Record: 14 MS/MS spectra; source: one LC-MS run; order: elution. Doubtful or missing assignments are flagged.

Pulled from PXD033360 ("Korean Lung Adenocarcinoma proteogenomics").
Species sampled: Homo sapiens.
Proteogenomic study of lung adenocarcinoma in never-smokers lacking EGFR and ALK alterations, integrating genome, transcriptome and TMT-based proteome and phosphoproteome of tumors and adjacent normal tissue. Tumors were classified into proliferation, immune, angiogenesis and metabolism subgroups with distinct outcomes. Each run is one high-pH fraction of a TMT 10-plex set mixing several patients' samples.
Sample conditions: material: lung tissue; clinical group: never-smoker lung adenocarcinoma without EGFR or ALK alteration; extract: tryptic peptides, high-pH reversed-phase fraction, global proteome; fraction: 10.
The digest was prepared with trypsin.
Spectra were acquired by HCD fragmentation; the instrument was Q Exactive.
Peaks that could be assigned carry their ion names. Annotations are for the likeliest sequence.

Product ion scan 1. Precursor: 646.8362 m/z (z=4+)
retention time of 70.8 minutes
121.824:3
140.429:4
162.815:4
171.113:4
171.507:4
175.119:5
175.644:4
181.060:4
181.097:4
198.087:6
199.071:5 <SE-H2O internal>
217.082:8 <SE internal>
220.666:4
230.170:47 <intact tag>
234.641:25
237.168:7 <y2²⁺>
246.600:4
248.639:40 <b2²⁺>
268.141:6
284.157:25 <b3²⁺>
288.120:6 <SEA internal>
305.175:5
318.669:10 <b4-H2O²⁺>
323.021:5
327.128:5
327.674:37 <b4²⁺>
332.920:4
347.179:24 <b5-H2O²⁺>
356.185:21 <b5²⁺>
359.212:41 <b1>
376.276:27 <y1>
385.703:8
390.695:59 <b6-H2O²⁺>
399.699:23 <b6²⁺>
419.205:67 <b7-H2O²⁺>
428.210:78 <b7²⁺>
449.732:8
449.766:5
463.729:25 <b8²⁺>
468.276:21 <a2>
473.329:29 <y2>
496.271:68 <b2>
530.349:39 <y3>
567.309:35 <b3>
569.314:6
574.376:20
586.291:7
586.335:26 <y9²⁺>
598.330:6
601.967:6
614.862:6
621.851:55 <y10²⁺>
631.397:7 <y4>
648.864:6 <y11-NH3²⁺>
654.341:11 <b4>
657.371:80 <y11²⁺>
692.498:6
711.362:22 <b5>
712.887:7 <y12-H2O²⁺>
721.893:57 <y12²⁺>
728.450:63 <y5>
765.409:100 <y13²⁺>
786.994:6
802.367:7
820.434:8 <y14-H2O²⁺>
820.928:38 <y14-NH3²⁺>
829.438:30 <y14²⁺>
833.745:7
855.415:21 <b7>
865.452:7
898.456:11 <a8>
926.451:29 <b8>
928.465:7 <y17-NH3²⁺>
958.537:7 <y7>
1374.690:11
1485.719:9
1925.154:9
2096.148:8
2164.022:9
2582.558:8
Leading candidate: [TMT6plex]-EHASGSGAQSEAAGRTEPTGPK[TMT6plex] picked at isotope +1 [secure]

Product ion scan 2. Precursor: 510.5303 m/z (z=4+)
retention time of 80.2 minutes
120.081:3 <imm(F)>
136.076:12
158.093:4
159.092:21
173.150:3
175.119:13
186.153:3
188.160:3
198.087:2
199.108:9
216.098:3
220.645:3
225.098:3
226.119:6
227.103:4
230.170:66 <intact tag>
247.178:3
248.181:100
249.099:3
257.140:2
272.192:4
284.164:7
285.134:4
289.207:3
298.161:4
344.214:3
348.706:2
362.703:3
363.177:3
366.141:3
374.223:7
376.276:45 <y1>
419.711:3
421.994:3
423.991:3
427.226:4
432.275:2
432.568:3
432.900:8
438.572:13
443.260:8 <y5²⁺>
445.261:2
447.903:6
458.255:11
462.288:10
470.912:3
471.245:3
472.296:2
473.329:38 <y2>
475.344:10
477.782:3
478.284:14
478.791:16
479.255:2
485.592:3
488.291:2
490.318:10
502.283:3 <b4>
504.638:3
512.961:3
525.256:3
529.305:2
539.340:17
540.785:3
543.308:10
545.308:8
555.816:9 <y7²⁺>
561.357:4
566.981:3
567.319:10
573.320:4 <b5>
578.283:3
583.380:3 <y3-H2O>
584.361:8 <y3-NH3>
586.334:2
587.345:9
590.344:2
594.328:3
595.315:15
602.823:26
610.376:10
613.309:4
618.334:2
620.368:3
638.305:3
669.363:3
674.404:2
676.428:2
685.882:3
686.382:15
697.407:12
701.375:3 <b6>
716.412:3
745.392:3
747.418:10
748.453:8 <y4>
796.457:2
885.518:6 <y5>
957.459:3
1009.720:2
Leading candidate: [TMT6plex]-GAGSAQPEPQHFQPK[TMT6plex] picked at isotope +2 [secure]

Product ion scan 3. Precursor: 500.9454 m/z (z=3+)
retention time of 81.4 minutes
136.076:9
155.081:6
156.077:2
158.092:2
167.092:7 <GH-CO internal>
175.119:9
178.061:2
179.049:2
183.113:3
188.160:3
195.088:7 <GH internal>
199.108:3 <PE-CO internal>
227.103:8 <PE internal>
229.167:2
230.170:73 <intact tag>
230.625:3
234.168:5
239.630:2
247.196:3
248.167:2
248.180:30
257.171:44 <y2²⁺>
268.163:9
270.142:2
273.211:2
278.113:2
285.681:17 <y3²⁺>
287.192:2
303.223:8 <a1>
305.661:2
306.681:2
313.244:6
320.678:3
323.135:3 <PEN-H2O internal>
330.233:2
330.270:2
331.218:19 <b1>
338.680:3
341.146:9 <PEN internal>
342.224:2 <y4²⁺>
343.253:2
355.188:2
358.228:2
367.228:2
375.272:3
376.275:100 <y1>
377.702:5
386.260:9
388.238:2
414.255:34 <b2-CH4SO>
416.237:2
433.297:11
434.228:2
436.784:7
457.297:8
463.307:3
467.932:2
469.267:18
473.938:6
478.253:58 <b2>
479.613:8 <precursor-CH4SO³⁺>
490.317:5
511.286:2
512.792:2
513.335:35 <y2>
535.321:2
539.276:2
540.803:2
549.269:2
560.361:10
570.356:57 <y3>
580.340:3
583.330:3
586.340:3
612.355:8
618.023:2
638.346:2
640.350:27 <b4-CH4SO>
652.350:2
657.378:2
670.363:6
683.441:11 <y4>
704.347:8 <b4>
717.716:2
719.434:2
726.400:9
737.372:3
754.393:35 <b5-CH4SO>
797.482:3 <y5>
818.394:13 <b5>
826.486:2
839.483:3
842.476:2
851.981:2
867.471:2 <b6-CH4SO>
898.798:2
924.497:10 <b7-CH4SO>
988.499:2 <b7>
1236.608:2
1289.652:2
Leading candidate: [TMT6plex]-TM[Oxidation]PENLGHK[TMT6plex] [secure]

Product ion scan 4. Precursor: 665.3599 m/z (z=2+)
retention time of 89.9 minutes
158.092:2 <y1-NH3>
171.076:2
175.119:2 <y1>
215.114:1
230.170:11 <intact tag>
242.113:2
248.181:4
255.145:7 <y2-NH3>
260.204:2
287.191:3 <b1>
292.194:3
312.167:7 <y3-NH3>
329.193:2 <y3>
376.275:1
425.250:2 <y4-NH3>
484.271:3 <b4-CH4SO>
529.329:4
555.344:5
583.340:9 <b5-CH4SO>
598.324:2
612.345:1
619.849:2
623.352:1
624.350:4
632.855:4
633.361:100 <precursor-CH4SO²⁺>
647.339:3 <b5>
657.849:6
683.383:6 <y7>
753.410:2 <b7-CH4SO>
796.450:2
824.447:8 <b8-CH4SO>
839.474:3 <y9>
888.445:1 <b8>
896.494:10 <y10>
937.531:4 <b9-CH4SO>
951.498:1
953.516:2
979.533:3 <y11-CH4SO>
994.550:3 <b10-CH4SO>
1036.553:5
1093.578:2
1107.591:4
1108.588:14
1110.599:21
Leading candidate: [TMT6plex]-GM[Oxidation]GGVP[Oxidation]GALGPR [favoured]

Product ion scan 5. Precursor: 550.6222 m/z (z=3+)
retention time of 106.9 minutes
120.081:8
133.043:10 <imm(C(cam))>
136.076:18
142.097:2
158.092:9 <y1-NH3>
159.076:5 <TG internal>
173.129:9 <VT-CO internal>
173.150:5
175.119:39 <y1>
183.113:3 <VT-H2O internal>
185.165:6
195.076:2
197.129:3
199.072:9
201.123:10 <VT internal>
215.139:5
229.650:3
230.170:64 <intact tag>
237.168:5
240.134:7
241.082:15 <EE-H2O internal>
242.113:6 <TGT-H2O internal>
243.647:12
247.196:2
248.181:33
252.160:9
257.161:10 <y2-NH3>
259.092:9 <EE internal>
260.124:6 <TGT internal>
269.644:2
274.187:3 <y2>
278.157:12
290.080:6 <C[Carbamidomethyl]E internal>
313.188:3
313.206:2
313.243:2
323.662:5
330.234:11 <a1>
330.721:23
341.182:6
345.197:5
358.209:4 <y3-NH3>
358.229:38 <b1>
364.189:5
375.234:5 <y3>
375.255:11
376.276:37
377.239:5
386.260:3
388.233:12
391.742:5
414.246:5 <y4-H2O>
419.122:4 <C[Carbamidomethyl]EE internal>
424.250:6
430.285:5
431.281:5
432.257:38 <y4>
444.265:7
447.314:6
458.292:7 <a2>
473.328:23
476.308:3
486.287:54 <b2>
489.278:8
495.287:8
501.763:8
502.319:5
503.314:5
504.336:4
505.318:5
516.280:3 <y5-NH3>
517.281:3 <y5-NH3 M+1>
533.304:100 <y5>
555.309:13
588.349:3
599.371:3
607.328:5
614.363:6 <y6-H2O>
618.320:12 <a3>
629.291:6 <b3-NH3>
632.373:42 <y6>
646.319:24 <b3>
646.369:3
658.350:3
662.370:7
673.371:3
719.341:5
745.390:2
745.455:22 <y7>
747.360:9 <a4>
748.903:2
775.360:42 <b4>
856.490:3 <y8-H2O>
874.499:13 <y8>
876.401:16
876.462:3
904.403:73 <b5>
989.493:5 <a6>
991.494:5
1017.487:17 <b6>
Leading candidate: [TMT6plex]-QQC[Carbamidomethyl]EELVTGTVR picked at isotope +1 [secure]

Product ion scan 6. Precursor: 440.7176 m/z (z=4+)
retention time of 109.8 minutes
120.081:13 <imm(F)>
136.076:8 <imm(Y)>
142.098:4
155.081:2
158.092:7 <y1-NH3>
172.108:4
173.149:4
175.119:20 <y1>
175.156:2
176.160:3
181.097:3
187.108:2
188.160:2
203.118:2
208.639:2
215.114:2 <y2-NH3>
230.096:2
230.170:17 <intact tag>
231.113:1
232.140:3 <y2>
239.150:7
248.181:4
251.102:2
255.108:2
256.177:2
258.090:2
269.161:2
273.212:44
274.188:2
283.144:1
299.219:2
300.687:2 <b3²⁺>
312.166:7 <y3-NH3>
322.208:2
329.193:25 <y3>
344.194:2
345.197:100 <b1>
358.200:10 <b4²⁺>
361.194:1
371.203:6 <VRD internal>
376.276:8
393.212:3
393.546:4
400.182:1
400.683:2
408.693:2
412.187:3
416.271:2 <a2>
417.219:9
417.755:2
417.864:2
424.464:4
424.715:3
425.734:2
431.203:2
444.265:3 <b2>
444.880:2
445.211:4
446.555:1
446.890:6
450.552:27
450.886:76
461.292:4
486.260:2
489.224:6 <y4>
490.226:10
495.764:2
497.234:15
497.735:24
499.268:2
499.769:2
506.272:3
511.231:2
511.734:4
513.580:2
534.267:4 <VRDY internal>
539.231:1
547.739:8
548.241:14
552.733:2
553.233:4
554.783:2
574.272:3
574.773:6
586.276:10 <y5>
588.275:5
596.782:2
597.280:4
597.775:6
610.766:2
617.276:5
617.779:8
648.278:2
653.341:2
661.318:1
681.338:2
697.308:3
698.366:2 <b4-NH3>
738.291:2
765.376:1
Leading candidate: [TMT6plex]-DVRDYFM[Oxidation]PC[Carbamidomethyl]PGR picked at isotope +2 [probable]

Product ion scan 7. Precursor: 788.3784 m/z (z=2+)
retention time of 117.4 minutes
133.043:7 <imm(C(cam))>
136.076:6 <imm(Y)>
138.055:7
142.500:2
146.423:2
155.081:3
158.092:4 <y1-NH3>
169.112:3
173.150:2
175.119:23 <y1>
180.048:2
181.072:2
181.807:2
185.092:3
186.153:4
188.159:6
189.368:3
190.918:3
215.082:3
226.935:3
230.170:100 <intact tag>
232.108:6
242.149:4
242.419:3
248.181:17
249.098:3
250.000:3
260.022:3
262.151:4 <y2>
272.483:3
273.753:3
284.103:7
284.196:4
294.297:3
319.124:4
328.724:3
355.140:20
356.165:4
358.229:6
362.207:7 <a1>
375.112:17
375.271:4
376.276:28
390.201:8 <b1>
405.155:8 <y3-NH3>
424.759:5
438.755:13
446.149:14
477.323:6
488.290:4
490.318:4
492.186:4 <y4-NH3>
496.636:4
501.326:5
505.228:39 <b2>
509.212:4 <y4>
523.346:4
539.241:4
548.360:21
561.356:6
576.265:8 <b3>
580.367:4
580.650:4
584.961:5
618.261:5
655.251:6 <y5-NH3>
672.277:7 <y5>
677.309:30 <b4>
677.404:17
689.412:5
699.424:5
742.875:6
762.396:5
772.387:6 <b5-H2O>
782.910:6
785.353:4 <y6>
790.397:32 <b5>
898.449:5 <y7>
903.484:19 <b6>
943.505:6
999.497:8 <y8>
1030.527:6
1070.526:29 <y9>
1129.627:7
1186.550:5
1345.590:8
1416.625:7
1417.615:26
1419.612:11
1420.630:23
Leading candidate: [TMT6plex]-C[Carbamidomethyl]DATILYSC[Carbamidomethyl]SR picked at isotope +1 [secure]

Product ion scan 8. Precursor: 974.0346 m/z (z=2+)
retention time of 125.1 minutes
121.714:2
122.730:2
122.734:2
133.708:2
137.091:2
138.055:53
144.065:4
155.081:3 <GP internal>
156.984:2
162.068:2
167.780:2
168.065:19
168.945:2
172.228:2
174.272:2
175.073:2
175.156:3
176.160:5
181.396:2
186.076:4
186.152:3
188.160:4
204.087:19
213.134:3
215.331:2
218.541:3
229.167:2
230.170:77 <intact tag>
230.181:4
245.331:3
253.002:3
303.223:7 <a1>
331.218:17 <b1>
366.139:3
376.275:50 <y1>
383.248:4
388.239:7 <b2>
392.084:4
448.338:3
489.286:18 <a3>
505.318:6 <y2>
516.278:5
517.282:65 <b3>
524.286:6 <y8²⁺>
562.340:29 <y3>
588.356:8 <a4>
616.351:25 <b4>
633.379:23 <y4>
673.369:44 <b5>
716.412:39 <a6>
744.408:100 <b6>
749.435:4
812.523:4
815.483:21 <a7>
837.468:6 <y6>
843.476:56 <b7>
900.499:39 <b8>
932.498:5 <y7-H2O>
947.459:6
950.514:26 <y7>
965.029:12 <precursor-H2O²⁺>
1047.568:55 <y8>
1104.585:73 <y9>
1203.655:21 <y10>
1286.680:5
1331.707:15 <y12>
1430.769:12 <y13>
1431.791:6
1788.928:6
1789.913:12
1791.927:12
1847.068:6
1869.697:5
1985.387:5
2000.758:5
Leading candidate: [TMT6plex]-TGEVGAVGPP[Oxidation]GFAGEK[TMT6plex] [favoured]

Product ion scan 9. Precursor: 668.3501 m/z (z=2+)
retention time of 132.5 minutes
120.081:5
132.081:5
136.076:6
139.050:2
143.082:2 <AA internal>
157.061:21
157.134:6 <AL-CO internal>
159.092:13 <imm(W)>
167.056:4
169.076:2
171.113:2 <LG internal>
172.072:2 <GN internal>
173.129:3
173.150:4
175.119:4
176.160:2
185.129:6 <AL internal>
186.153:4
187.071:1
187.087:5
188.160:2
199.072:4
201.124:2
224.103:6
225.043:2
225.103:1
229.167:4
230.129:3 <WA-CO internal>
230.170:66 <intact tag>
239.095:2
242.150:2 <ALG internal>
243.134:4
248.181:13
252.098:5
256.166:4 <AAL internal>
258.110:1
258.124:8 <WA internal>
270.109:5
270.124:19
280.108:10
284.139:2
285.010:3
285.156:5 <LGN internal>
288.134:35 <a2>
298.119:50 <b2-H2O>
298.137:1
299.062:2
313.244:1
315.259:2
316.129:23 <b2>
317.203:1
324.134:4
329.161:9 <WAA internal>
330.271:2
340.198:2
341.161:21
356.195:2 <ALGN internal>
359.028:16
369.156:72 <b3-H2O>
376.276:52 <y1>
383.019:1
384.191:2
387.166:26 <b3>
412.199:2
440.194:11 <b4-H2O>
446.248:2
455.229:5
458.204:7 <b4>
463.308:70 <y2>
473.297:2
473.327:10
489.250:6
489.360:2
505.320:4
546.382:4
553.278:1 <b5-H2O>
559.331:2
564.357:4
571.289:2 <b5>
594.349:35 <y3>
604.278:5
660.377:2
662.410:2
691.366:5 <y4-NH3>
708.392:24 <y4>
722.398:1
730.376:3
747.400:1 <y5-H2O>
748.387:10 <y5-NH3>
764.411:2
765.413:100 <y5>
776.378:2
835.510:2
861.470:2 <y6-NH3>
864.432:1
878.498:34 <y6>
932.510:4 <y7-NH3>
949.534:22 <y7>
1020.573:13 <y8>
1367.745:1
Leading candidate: EWAALGNMSK[TMT6plex] [secure]

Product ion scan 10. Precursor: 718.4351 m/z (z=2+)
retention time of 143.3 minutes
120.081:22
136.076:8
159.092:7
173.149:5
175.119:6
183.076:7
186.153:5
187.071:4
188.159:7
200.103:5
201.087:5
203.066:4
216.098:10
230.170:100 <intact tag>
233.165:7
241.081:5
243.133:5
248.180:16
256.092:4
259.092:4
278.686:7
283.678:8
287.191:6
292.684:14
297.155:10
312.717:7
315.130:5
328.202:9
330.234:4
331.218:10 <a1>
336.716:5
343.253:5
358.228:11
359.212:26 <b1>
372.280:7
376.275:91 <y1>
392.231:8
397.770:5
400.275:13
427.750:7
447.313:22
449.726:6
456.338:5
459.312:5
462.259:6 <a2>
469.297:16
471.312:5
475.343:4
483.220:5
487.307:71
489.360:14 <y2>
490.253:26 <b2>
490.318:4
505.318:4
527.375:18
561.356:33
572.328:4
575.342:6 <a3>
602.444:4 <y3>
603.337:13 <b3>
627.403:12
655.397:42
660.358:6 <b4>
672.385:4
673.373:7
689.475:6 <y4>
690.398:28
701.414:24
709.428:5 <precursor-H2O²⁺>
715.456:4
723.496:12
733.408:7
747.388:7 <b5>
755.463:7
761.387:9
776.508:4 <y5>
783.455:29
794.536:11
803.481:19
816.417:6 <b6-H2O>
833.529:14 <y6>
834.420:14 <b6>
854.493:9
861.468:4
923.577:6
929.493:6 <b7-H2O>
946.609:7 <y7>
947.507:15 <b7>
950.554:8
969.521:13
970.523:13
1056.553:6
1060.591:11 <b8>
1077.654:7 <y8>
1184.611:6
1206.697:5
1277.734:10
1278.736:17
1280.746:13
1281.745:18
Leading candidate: [TMT6plex]-EMLGSSLIK[TMT6plex] [secure]

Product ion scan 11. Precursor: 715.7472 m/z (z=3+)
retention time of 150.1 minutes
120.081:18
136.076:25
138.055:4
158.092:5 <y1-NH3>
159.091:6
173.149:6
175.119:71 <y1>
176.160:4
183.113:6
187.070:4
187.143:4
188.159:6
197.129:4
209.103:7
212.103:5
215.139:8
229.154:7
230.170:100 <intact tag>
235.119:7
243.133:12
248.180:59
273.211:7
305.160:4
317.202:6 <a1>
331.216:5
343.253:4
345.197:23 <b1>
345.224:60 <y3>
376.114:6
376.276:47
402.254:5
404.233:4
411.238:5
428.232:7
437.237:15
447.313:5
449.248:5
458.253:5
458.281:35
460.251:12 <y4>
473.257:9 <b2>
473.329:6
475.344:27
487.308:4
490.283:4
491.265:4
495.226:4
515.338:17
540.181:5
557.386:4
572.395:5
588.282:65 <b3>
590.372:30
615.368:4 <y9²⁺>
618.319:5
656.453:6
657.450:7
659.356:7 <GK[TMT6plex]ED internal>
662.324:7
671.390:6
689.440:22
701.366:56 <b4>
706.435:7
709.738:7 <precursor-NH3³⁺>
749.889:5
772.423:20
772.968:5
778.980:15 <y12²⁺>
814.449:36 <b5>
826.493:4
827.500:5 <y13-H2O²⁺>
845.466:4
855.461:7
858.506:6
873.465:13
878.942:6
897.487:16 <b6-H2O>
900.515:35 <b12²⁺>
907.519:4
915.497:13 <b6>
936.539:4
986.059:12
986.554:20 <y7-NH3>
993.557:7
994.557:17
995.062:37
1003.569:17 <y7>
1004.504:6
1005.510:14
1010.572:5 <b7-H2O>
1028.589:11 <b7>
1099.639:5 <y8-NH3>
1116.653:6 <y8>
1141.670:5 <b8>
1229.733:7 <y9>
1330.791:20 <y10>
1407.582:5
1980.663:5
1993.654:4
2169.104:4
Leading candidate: [TMT6plex]-DQDLITIIGK[TMT6plex]EDAVR picked at isotope +1 [secure]

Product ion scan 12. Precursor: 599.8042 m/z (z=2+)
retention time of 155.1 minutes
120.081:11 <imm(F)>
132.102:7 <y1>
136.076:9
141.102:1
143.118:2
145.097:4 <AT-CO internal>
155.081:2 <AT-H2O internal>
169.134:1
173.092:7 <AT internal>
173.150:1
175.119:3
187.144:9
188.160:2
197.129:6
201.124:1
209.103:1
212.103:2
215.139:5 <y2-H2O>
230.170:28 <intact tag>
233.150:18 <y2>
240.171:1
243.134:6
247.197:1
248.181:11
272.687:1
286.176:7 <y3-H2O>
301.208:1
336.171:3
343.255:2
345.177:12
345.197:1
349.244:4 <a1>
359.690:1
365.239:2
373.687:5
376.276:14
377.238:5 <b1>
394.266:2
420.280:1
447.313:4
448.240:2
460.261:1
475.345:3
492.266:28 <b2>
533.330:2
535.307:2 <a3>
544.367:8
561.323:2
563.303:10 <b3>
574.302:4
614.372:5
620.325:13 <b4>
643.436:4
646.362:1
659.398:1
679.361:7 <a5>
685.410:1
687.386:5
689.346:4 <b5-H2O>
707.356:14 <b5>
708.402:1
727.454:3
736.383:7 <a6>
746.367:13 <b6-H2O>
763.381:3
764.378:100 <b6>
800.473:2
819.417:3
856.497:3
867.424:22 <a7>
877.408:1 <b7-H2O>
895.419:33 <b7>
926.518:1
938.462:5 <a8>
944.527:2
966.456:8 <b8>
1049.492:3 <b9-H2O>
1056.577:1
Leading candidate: [TMT6plex]-FDAGSGMATI [secure]

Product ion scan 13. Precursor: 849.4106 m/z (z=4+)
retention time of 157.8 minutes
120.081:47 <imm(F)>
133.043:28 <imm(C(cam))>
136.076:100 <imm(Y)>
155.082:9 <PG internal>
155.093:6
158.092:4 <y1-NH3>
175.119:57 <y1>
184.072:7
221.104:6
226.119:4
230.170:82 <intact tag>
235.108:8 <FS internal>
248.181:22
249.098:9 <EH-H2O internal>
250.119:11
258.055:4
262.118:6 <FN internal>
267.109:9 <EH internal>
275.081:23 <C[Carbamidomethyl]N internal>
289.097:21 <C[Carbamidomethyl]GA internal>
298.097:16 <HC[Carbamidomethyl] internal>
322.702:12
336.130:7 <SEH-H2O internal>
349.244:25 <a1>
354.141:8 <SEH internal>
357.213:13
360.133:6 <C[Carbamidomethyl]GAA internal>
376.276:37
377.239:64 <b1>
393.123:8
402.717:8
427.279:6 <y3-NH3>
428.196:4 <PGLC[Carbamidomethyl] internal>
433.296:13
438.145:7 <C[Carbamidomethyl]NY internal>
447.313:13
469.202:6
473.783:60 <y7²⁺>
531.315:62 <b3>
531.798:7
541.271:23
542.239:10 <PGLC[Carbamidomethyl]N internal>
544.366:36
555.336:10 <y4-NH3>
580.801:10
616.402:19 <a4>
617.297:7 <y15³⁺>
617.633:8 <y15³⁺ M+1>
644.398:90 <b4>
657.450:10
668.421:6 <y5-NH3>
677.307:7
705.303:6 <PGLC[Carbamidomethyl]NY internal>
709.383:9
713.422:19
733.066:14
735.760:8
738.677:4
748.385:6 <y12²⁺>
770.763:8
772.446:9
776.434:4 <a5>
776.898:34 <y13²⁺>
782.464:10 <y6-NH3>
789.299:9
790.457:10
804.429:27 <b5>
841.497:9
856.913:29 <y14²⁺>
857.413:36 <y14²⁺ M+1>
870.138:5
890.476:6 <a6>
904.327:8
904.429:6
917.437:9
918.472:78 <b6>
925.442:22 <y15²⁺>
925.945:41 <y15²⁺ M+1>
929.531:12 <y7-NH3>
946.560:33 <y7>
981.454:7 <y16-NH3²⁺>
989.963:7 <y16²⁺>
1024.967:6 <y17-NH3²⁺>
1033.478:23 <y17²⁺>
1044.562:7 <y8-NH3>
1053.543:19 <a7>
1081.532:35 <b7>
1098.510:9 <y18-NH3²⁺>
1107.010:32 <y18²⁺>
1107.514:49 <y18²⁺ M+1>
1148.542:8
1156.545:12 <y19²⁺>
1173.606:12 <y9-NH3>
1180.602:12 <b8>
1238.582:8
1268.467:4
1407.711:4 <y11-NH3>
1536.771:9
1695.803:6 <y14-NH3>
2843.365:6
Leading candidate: [TMT6plex]-FPGLC[Carbamidomethyl]NYVFSEHC[Carbamidomethyl]GAAYEDFNIQLRR picked at isotope +2 [secure]

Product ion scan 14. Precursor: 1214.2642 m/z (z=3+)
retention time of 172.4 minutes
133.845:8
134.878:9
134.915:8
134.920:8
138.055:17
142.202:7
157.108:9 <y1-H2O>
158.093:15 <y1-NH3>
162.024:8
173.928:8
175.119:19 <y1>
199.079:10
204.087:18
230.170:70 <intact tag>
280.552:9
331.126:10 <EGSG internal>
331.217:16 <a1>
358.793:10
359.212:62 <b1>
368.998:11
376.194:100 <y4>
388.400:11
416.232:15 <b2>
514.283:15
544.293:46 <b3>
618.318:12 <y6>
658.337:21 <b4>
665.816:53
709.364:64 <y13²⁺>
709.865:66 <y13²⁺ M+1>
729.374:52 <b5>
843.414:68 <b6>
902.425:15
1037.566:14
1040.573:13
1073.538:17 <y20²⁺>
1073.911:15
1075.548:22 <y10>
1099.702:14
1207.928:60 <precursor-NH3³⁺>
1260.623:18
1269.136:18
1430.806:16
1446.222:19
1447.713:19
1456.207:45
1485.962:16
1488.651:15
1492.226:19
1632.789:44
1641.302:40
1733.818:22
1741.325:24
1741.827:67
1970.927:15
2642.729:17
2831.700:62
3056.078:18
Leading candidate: [TMT6plex]-EGQNANMENLYTALQSIDRGEIVNMLEGSGR picked at isotope +2 [uncertain]; else [TMT6plex]-EGQNANMEN[Deamidated]LYTALQSIDRGEIVNMLEGSGR picked at isotope +1 [outside chance]; else [TMT6plex]-EGQNANMENLYTALQ[Deamidated]SIDRGEIVNMLEGSGR picked at isotope +1 [outside chance]
Either deamidation, or the instrument picked a heavier isotope.